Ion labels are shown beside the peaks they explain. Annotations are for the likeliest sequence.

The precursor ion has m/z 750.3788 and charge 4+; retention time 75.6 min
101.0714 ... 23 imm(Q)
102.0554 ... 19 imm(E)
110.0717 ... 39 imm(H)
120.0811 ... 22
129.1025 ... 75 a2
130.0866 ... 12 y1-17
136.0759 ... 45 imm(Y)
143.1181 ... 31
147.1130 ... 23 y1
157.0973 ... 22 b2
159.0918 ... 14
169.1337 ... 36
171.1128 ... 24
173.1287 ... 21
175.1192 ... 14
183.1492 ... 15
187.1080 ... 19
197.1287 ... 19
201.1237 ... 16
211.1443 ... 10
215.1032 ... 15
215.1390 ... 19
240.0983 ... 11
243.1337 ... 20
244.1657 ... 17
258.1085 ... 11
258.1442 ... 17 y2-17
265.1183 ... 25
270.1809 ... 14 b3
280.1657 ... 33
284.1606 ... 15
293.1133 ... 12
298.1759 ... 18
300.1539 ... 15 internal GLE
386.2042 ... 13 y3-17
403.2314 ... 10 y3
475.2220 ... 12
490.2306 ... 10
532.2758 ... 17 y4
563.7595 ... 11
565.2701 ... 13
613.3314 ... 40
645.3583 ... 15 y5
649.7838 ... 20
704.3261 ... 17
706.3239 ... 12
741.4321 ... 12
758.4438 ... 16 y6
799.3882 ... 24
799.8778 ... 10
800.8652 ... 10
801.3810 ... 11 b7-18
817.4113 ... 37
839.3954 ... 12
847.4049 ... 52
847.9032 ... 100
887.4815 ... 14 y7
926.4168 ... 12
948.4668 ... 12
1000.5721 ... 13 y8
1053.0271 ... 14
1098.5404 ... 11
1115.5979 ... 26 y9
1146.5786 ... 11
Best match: VGLEYEQEDVKDLDHIDLELLEQQK
Estimated confidence: high
Modifications: none
Theoretical neutral mass: 2997.4819 Da
Precursor error: +1.4 ppm
Explained intensity: 33%
Bonds covered: 10 of 24
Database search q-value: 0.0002
Protein match: Nucleolar GTP-binding protein 2 (Ns2, Q7JXU4)
Residues: 521-545
Taxon: Drosophila melanogaster
Observed mass: 2997.486 Da

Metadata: Sample from Drosophila melanogaster. Cleavage enzyme: trypsin. The peptide ions were fragmented by HCD; the mass spectrometer was Q Exactive.